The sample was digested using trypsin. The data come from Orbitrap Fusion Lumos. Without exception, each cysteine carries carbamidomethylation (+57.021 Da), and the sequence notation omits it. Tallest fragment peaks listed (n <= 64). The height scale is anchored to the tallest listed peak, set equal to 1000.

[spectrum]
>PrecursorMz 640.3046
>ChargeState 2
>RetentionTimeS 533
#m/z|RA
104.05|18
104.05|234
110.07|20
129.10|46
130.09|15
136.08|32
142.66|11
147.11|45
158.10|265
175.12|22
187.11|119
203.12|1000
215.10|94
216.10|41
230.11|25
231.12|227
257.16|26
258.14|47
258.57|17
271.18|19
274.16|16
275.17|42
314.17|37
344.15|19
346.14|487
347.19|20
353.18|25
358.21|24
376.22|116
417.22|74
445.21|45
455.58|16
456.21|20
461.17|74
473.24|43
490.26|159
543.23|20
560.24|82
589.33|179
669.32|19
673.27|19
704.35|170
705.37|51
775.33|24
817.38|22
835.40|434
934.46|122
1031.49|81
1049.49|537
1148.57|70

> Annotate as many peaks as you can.
104.05	imm(M)
129.10	y1-H2O
130.09	y1-NH3
147.11	y1
187.11	int. VD-CO
203.12	a2
215.10	int. VD
216.10	int. NT
230.11	int. TQ
231.12	b2
257.16	y2-H2O
258.14	y2-NH3
275.17	y2
314.17	int. VDV
344.15	int. NTQ
346.14	b3
358.21	y3-H2O
376.22	y3
417.22	a4
445.21	b4
461.17	int. DVMD
473.24	y4-NH3
490.26	y4
589.33	y5
673.27	b6-H2O
704.35	y6
817.38	y7-H2O
835.40	y7
934.46	y8
1031.49	y9-H2O
1049.49	y9

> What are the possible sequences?
1. MVDVMDVNTQK, near certain

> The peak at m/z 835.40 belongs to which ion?
The ion y7 gives the peak at m/z 835.40; it corresponds to the last 7 residues (MDVNTQK), charge 1+.

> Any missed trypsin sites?
There are none.

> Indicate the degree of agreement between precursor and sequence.
The calculated m/z is 640.3047, so the error is -0.1 ppm.

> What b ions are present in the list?
b2, b3 and b4.